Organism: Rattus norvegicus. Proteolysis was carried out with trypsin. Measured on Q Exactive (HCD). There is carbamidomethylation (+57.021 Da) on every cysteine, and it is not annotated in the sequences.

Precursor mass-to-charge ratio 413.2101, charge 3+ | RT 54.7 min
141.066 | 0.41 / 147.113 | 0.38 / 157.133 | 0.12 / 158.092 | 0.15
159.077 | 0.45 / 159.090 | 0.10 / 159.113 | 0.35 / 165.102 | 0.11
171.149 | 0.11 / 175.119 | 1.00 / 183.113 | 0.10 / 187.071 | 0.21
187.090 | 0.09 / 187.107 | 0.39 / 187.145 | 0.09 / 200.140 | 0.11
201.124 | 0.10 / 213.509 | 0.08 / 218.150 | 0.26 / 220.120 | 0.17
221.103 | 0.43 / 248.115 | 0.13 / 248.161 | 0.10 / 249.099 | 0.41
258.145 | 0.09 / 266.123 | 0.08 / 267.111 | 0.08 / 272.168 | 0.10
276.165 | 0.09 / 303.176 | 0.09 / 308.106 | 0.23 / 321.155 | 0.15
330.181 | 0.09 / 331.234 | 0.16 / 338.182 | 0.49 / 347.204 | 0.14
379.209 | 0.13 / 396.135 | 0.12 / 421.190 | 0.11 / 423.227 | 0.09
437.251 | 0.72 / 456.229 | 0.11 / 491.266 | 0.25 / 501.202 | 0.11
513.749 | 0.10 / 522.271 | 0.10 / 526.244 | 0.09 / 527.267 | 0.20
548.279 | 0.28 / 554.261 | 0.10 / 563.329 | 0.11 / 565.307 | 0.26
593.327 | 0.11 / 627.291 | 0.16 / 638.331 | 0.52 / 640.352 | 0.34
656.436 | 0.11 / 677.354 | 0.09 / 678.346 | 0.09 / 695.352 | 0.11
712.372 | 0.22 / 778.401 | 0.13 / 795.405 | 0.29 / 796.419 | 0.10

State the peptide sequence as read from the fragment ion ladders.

The 3+ precursor at m/z 413.2101 corresponds to a neutral mass of 1236.608 Da.

y ions in order from the C-terminus, measured from water plus a proton (19.018):
y1 175.119: +156.101 = R
y2 338.182: +163.063 = Y
y3 437.251: +99.069 = V
y4 565.307: +128.056 = Q
y5 712.372: +147.065 = F
Intact peptide (MH+) less the final y ion: 525.24 = residues left unassigned

b series from the N-terminal end, starting value H+ (1.007):
b? 379.209: +378.202 = residues left unassigned
b? 526.244: +147.035 = M(+15.99)

Putting the steps together: [gap 378.202]M[Oxidation]FQVYR. This is not a full sequence.

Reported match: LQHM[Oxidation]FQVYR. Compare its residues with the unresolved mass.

LQH weighs 378.202, for the gap of 378.202.
Peptide mass: 1236.607 Da (calculated).

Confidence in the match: confident
Ions assigned: 158.09 y(1)-17, 175.12 y(1), 321.16 y(2)-17, 338.18 y(2), 379.21 b(3), 437.25 y(3), 526.24 b(4), 548.28 y(4)-17, 554.26 y(8)-17^2+, 565.31 y(4), 695.35 y(5)-17, 712.37 y(5)